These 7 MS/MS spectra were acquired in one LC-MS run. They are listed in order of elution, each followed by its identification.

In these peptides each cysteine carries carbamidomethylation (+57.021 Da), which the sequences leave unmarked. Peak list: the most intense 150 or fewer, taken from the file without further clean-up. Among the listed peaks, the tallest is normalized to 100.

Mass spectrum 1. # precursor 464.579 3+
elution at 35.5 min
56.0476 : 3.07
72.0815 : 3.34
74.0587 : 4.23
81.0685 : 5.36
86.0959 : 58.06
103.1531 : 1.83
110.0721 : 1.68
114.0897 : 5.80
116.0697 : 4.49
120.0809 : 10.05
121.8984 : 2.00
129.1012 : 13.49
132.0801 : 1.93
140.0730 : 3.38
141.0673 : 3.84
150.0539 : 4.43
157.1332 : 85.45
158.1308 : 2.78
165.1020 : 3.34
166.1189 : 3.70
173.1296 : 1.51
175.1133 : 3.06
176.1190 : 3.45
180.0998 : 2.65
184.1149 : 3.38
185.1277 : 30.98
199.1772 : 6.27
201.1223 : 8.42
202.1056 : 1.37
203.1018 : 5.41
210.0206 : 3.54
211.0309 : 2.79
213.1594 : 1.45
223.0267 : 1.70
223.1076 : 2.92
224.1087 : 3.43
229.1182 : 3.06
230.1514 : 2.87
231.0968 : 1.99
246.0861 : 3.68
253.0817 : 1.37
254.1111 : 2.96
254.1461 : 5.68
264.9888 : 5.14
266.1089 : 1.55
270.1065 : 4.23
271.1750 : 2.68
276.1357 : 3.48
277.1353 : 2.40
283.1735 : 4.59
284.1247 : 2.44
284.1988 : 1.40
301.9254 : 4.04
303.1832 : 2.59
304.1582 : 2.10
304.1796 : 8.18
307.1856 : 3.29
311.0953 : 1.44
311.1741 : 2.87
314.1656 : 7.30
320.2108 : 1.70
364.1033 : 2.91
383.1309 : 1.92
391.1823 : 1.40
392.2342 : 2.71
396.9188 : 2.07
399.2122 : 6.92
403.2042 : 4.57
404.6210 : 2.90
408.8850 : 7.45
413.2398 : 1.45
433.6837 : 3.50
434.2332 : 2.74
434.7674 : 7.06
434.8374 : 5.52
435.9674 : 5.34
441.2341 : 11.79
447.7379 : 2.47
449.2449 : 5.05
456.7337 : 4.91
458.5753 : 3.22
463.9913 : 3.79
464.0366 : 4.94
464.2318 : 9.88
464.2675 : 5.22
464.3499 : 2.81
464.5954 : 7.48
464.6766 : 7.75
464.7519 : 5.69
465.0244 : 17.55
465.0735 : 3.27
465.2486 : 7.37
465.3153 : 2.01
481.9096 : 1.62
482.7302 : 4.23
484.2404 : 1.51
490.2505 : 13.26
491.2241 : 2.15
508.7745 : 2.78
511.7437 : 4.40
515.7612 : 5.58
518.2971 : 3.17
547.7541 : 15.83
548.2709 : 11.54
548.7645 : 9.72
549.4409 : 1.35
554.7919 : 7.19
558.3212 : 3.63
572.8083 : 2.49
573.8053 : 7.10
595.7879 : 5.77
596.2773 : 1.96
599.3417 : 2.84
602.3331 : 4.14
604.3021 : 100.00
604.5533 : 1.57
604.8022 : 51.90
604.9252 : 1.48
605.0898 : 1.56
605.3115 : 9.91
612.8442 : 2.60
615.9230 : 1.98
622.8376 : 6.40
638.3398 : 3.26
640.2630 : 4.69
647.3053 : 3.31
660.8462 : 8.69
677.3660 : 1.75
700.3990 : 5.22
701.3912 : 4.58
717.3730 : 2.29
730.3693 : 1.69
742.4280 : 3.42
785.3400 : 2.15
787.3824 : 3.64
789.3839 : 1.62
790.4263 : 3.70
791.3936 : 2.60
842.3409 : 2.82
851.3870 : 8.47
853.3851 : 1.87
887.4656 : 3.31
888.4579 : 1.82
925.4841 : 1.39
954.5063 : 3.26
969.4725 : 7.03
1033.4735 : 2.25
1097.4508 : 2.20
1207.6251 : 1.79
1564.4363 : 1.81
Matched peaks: 304.16 y2 | 518.30 y4 | 851.39 y7 | 490.25 y8^2 | 547.75 y9^2 | 604.30 y10^2 | 403.20 y10^3 | 660.85 y11^2 | 185.13 b2 | 413.24 b4 | 271.18 b5^2 | 730.37 y6-CH4SO | 515.76 y9-CH4SO^2 | 595.79 y10-NH3^2 | 157.13 a2 | 458.58 precursor-H2O^3 | 201.12 internal ID-CO | 203.10 internal ET-CO | 229.12 internal ID | 231.10 internal ET | 74.06 immonium T | 86.10 immonium L/I | 604.80 y10^2+i
Ranking: {"AIIDKGM(+15.99)ETLER": "99%"}

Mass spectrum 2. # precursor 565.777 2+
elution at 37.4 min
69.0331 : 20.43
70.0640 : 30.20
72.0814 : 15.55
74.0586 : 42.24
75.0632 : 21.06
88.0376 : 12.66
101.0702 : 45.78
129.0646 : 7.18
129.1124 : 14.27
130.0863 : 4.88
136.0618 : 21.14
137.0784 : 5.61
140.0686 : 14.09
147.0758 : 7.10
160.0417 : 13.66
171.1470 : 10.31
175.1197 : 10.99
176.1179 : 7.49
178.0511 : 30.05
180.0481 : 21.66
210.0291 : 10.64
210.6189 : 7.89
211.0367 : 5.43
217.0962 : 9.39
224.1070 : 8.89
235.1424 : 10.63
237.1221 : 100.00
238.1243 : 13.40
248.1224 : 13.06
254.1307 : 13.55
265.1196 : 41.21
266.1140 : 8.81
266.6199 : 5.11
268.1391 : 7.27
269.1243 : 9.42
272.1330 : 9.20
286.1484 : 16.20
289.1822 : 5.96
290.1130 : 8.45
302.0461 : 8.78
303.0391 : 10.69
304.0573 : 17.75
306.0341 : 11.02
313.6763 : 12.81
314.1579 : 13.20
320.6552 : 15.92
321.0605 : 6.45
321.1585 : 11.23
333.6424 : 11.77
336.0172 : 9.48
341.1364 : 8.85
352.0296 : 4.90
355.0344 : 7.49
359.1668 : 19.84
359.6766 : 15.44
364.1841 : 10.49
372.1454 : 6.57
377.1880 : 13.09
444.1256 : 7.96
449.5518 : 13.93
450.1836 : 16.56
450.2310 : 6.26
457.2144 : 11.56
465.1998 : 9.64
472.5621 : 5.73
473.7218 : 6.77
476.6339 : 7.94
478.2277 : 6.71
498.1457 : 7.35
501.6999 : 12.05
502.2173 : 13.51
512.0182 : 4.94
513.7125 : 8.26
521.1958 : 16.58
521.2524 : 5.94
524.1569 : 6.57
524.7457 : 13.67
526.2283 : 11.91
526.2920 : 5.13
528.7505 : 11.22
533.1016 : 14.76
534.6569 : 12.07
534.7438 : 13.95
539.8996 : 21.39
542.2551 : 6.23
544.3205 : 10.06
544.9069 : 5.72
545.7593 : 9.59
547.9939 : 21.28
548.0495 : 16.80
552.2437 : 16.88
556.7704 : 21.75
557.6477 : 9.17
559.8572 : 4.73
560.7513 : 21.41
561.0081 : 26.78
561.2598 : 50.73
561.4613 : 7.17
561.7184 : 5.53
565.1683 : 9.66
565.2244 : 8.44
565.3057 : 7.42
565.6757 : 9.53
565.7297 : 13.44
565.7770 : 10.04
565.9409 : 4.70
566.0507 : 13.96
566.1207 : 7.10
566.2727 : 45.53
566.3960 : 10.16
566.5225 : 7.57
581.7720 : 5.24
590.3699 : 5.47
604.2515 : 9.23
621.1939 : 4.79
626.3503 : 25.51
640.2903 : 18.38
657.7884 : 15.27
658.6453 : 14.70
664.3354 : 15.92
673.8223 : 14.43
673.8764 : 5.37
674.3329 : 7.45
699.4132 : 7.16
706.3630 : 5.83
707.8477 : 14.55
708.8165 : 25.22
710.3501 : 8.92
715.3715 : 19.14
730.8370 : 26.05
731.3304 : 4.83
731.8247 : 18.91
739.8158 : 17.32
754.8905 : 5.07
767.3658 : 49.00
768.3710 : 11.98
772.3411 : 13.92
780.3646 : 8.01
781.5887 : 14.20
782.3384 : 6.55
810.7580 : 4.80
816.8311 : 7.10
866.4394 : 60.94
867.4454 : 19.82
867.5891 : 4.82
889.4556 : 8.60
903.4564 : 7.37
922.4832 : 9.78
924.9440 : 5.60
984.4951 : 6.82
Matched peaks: 175.12 y1 | 710.35 y6 | 767.37 y7 | 866.44 y8 | 265.12 b2 | 364.18 b3 | 478.23 b5 | 74.06 a1 | 237.12 a2 | 556.77 precursor-H2O^2 | 565.78 precursor^2 | 72.08 immonium V | 129.11 immonium R | 238.12 a2+i | 768.37 y7+i | 867.45 y8+i
Ranking: {"TYVGGDIYSR": "90%"}

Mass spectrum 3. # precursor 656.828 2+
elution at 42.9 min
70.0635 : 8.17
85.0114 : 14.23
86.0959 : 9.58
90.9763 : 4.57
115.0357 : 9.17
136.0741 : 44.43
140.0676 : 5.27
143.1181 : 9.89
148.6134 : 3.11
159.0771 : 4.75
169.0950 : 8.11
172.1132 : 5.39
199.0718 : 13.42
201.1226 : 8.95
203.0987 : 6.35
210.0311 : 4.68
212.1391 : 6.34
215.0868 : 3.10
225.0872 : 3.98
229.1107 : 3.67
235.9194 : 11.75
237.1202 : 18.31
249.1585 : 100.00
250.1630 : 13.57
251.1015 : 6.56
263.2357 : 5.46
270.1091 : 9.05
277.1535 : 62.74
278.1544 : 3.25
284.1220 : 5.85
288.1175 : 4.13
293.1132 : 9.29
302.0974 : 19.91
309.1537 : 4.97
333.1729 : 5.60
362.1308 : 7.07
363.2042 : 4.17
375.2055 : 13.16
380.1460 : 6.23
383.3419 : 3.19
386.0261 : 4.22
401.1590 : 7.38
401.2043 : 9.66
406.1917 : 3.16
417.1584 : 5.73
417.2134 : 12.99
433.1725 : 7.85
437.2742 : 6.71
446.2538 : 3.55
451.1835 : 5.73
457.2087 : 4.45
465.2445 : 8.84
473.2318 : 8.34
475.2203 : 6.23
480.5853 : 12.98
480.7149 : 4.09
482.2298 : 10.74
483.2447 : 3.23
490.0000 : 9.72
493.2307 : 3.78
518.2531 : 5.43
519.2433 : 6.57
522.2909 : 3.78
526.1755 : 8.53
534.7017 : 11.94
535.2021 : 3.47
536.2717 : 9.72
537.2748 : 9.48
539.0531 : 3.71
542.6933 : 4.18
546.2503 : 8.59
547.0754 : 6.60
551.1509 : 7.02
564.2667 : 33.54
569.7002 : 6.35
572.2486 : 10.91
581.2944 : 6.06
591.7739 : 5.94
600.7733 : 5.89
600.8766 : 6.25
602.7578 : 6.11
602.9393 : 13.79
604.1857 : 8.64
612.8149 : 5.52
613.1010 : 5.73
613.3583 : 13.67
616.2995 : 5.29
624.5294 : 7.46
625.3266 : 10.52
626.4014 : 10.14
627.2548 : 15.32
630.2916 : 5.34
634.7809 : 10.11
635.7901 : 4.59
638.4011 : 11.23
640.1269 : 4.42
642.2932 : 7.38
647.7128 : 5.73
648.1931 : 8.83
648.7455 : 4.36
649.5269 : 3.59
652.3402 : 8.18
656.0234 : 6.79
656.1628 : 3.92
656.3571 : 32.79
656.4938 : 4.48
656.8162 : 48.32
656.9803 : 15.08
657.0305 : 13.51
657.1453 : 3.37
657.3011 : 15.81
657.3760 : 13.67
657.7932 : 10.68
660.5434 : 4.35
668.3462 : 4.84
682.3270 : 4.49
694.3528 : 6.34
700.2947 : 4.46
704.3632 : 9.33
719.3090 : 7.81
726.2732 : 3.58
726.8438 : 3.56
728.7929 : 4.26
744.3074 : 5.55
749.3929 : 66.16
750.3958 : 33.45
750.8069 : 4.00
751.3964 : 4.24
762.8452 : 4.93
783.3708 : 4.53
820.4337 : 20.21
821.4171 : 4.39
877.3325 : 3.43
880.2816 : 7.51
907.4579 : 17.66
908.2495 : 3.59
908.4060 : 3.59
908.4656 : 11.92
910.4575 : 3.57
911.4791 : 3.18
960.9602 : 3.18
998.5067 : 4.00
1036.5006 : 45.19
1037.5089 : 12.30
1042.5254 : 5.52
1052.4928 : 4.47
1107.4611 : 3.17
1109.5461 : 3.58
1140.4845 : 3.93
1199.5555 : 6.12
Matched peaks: 482.23 y4 | 581.29 y5 | 652.34 y6 | 749.39 y7 | 375.21 y7^2 | 820.43 y8 | 907.46 y9 | 1036.50 y10 | 1199.56 y11 | 277.15 b2 | 406.19 b3 | 493.23 b4 | 564.27 b5 | 591.77 y11-NH3^2 | 475.22 b4-H2O | 546.25 b5-H2O | 249.16 a2 | 536.27 a5 | 159.08 internal SA | 169.10 internal AP | 251.10 internal SY | 270.11 internal ESA-H2O | 288.12 internal ESA | 293.11 internal YE | 362.13 internal YES-H2O | 380.15 internal YES | 451.18 internal YESA | 70.06 immonium P | 86.10 immonium L/I | 136.07 immonium Y | 250.16 a2+i | 278.15 b2+i | 750.40 y7+i | 751.40 y7+2i | 908.47 y9+i | 1037.51 y10+i
Ranking: {"LYESAPAVGSYR": "99%"}

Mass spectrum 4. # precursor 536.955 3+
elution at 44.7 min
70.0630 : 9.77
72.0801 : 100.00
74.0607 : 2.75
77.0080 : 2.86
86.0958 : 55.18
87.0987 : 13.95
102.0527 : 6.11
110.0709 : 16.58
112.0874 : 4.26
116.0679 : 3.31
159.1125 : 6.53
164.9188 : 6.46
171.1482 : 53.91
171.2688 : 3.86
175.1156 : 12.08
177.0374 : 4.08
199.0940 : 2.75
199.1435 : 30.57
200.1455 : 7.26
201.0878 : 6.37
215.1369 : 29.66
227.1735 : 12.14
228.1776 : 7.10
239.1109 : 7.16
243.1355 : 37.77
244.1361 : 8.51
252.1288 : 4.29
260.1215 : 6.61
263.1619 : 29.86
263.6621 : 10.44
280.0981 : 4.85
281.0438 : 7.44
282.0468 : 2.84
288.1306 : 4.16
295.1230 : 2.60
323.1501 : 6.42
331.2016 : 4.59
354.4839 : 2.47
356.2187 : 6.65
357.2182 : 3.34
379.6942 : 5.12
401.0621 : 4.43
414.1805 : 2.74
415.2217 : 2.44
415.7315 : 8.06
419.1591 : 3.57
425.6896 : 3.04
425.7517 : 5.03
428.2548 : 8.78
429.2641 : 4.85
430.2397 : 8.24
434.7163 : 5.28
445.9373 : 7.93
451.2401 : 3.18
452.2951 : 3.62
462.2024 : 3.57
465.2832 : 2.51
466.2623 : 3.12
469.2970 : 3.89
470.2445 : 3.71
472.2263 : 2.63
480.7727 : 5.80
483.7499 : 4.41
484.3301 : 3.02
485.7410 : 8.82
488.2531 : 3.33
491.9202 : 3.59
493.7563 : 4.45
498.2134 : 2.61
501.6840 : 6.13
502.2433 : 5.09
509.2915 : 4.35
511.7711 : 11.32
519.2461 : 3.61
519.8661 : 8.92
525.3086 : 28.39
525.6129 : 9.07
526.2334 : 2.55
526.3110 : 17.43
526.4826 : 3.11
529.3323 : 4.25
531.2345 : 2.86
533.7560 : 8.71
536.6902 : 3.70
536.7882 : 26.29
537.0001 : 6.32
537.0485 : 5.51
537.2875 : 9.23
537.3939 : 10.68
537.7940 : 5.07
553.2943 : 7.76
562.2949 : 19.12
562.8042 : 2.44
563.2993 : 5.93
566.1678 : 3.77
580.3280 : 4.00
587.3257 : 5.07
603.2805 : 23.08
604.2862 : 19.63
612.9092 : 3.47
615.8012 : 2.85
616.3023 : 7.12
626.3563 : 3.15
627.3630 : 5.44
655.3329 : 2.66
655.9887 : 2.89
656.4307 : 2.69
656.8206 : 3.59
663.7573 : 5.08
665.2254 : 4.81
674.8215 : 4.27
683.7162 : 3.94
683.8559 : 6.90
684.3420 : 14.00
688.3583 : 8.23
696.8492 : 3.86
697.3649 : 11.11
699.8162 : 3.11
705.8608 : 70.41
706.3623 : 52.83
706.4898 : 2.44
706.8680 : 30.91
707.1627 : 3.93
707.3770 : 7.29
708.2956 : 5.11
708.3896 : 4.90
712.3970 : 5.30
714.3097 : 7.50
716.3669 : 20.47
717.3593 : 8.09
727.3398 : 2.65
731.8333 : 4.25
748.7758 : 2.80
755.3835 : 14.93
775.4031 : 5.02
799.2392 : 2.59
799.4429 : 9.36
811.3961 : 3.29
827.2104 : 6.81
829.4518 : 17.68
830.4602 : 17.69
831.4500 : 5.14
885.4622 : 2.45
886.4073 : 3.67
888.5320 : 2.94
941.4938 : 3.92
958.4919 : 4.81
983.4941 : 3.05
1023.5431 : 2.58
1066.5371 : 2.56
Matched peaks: 175.12 y1 | 331.20 y3 | 428.25 y4 | 525.31 y5 | 263.16 y5^2 | 626.36 y6 | 885.46 y9 | 511.77 y10^2 | 562.29 y11^2 | 655.33 y12^2 | 705.86 y13^2 | 755.38 y14^2 | 199.14 b2 | 587.33 b5 | 811.40 b7 | 983.49 b9 | 553.29 y11-H2O^2 | 696.85 y13-H2O^2 | 1066.54 b10-H2O | 533.76 b10-H2O^2 | 171.15 a2 | 239.11 internal TH | 260.12 internal STA | 288.13 internal TW | 70.06 immonium P | 72.08 immonium V | 74.06 immonium T | 110.07 immonium H | 112.09 immonium R-NH3 | 200.15 b2+i | 263.66 y5^2+i | 526.31 y5+i | 706.36 y13^2+i | 706.87 y13^2+2i
Ranking: {"VVTWTHSTATPPGVR": "99%"}
Probable co-eluting peptide: LEILDQNAR [z=2] - 356.22 b3 | 469.30 b4 | 488.25 y4 | 603.28 y5 | 716.37 y6 | 829.45 y7 | 958.49 y8

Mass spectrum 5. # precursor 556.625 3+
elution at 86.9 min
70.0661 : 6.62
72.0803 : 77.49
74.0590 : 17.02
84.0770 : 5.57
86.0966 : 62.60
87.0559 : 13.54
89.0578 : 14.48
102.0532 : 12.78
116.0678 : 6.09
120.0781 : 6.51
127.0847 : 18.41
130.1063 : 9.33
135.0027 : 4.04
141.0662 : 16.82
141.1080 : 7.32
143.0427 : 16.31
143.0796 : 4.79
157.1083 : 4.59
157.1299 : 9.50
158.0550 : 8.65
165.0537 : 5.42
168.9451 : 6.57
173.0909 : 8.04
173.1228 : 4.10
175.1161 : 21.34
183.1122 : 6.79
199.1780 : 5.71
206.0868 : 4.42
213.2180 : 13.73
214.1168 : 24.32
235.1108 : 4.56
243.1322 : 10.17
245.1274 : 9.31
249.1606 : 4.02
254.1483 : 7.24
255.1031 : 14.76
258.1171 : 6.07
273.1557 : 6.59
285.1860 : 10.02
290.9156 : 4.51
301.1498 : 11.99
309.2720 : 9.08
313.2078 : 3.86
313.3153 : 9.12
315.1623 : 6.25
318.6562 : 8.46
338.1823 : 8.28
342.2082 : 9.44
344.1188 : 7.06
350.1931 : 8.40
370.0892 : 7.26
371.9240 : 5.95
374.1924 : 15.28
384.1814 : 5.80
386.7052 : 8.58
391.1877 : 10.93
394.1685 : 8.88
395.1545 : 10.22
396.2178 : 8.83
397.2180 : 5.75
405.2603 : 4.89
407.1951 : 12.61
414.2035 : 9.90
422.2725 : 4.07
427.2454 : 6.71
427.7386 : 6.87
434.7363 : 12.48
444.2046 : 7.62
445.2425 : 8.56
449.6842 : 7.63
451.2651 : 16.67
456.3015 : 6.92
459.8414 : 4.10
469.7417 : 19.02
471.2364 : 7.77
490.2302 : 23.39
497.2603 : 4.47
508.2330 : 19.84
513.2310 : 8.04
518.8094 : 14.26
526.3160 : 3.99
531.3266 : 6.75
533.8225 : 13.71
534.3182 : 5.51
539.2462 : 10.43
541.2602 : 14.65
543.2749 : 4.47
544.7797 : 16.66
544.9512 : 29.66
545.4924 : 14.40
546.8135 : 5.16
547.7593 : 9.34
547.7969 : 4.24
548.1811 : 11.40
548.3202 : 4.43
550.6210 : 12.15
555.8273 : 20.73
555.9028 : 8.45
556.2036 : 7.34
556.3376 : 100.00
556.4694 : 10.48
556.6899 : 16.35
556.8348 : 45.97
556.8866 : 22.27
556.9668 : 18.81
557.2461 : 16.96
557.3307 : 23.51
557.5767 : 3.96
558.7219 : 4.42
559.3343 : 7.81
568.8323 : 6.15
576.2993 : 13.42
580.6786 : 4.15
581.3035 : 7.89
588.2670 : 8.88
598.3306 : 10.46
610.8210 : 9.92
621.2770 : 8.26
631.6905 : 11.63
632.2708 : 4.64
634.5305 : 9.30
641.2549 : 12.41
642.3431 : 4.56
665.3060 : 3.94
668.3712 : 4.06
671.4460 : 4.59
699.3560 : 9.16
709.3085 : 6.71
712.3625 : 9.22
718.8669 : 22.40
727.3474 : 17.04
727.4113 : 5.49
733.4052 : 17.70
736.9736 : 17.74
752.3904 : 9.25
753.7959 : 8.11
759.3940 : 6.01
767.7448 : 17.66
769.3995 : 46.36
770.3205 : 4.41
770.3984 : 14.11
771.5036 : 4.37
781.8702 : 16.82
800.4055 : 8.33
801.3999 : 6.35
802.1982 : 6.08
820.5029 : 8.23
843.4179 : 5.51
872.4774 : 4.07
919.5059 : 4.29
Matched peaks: 175.12 y1 | 338.18 y2 | 451.27 y3 | 598.33 y4 | 712.36 y5 | 769.40 y6 | 434.74 y7^2 | 214.12 b2 | 301.15 b3 | 543.27 b5 | 642.34 b6 | 699.36 b7 | 800.41 b8 | 157.11 y1-H2O | 581.30 y4-NH3 | 718.87 y13-H2O^2 | 273.16 a3 | 550.62 precursor-H2O^3 | 315.16 internal GTVG | 444.20 internal NSEL | 72.08 immonium V | 74.06 immonium T | 86.10 immonium L/I | 87.06 immonium N | 102.05 immonium E | 120.08 immonium F | 770.40 y6+i
Ranking: {"VNSELVGTVGNFLYR": "90%"}

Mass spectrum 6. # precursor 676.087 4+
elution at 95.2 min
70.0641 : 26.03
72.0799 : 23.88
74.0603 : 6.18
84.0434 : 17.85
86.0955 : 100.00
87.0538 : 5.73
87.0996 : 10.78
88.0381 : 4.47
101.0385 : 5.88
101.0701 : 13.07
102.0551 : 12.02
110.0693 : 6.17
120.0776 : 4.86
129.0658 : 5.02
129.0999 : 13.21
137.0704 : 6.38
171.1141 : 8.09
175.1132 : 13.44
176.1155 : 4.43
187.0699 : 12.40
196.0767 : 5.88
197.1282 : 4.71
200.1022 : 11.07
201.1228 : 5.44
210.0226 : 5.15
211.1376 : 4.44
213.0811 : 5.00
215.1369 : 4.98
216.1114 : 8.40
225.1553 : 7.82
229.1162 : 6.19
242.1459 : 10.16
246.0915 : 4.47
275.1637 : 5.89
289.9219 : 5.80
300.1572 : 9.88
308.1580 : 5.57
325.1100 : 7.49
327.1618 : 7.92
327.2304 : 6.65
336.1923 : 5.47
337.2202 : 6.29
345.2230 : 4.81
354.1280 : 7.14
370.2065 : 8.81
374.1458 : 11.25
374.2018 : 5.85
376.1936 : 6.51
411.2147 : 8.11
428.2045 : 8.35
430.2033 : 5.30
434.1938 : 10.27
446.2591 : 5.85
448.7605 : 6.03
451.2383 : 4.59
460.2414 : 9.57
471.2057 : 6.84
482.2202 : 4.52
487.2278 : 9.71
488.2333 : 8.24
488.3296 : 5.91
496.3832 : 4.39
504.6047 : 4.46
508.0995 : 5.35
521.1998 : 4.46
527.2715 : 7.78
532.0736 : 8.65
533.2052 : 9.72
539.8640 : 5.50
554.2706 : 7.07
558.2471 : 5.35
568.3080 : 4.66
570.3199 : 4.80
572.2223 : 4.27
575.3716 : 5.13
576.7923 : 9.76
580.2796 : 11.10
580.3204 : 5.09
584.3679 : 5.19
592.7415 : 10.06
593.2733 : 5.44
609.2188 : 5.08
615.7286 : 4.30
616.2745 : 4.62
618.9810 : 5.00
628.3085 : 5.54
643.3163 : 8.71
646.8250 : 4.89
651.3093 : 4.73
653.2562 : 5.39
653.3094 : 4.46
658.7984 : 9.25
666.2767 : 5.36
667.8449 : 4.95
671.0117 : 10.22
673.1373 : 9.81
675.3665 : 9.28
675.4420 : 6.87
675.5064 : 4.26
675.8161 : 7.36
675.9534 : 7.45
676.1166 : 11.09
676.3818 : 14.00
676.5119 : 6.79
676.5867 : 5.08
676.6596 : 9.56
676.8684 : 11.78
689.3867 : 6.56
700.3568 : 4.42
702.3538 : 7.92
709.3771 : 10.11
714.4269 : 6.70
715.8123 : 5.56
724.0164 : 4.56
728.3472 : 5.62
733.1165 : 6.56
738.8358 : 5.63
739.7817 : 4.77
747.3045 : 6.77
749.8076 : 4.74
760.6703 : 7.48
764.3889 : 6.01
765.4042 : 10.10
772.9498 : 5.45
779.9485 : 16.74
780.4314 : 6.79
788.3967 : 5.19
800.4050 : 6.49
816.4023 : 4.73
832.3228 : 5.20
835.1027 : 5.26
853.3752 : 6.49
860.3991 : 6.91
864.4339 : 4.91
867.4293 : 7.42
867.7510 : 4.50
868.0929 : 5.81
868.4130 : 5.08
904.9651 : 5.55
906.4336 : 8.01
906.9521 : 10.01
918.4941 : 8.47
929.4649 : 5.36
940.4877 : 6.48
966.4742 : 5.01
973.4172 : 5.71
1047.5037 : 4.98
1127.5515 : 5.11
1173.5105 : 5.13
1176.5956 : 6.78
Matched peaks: 74.06 y1^2 | 275.16 y2 | 689.39 y6 | 918.49 y8 | 1047.50 y9 | 765.40 y14^2 | 246.09 b2 | 374.15 b3 | 487.23 b4 | 616.27 b5 | 973.42 b8 | 129.10 y1-H2O | 336.19 y6-H2O^2 | 800.41 y7-NH3 | 451.24 y8-NH3^2 | 700.36 y13-NH3^2 | 242.15 internal IAG | 370.21 internal QIAG | 72.08 immonium V | 84.04 immonium E-H2O | 86.10 immonium L/I | 87.05 immonium N | 88.04 immonium D | 101.07 immonium Q | 102.06 immonium E | 87.10 immonium L/I+i
Ranking: {"MNQIEELDAQIAGLQETQDSLVQK": "90%"}

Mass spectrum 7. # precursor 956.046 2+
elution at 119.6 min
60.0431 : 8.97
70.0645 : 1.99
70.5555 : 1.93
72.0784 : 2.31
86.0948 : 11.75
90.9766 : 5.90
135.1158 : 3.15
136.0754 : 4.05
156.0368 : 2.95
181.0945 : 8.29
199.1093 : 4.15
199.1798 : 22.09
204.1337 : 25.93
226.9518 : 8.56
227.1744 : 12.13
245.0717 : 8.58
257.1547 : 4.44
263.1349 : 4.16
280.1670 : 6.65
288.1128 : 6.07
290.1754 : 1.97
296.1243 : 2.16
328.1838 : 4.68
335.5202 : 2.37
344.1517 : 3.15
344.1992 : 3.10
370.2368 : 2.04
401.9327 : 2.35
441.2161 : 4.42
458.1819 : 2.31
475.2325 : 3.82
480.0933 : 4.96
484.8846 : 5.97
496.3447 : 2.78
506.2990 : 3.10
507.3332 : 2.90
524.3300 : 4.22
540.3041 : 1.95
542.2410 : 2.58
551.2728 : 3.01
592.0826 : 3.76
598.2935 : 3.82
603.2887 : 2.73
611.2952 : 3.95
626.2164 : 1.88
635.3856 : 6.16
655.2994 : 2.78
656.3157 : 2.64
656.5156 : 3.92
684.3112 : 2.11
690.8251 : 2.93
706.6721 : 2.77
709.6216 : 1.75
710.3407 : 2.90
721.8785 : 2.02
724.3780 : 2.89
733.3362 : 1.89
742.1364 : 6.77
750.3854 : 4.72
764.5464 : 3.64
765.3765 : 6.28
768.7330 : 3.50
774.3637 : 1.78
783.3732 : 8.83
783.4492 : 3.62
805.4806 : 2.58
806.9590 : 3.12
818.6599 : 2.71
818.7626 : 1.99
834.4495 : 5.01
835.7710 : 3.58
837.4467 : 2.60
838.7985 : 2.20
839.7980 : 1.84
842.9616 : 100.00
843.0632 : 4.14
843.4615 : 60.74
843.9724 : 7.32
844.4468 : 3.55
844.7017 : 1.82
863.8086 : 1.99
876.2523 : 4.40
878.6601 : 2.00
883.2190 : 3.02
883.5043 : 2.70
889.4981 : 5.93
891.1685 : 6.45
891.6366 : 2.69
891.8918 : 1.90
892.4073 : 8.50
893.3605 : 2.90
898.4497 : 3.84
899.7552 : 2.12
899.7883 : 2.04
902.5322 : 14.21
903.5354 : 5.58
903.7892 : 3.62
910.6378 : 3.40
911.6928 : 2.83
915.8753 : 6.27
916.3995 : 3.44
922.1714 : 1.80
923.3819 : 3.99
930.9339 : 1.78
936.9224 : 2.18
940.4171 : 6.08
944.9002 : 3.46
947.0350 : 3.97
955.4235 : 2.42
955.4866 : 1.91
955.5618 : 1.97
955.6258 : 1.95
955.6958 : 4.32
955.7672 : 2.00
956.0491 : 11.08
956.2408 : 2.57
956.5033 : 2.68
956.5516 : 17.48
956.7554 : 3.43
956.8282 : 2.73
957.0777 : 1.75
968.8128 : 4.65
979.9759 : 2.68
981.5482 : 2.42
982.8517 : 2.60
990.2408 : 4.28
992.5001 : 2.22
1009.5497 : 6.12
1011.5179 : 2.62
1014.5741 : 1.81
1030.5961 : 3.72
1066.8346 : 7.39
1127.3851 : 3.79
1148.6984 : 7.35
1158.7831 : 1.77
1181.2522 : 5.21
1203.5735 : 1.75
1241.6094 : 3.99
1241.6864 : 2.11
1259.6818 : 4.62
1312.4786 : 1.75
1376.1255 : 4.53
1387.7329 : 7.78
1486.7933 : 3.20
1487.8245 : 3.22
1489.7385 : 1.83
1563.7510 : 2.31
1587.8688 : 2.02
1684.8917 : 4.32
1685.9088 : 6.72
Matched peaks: 204.13 y2 | 805.48 y7 | 902.53 y8 | 1030.60 y9 | 1387.73 y12 | 1486.79 y13 | 1587.87 y14 | 1684.89 y15 | 842.96 y15^2 | 227.17 b2 | 1009.55 b9 | 1241.69 y11-NH3 | 834.45 y15-NH3^2 | 635.39 b6-H2O | 199.18 a2 | 947.04 precursor-H2O^2 | 542.24 internal PTVED | 70.06 immonium P | 72.08 immonium V | 86.09 immonium L/I | 843.46 y15^2+i | 903.54 y8+i | 1685.91 y15+i
Ranking: {"IIPTVEDLQPFVELIGK": "90%"}

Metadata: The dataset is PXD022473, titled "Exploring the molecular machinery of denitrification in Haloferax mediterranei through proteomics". Organism: Haloferax mediterranei ATCC 33500. Conditions of this sample: strain: R-4 (ATCC 33500); material: membrane fraction (detergent micelles); genotype: wild type; treatment: anaerobic with 50 mM nitrate (denitrifying); time: 6 days anaerobic incubation; medium: 20% salt water with 0.5% yeast extract; extract: Triton X-100 solubilised membrane proteins; method: reversed-phase peptide LC, positive ESI QTOF, Auto MS/MS. The peptides come from proteins digested with trypsin. Fragmentation technique: CID.